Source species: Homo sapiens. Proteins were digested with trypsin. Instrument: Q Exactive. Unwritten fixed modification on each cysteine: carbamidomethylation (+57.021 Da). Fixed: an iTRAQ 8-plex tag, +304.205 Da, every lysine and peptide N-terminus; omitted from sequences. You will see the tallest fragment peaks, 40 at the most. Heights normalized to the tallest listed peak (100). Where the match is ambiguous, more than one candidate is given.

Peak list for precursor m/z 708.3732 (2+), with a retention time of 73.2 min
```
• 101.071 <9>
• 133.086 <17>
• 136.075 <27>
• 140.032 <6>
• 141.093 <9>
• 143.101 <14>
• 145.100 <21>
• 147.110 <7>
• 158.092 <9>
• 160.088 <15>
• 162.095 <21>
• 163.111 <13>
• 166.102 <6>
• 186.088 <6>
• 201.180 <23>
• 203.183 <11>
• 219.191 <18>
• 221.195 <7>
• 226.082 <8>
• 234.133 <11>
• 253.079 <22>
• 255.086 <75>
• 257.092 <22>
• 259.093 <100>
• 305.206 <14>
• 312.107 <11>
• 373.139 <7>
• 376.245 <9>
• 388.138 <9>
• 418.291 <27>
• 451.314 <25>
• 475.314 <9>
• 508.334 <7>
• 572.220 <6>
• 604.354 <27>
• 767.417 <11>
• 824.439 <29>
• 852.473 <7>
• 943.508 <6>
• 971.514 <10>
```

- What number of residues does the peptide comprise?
  The peptide has 10 residues.

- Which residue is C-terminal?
  Leucine or isoleucine [L/I].

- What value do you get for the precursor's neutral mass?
  1414.732 Da, where the mass equals 2 times (m/z − 1.00728).

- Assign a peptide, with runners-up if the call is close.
  LGEYGFQNAL (0.99)

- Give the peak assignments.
  Imm-Q = 101.071; Imm-Y = 136.075; b(1)+ = 418.291; b(2)+ = 475.314; b(3)+ = 604.354; b(4)+ = 767.417; b(5)+ = 824.439; a(6)+ = 943.508; b(6)+ = 971.514

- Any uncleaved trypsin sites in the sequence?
  No missed sites.

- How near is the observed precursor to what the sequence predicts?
  Error -5.7 ppm vs. calculated m/z 708.3772.

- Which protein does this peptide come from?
  Albumin (ALB, P02769, Bos taurus), residues 421 to 430.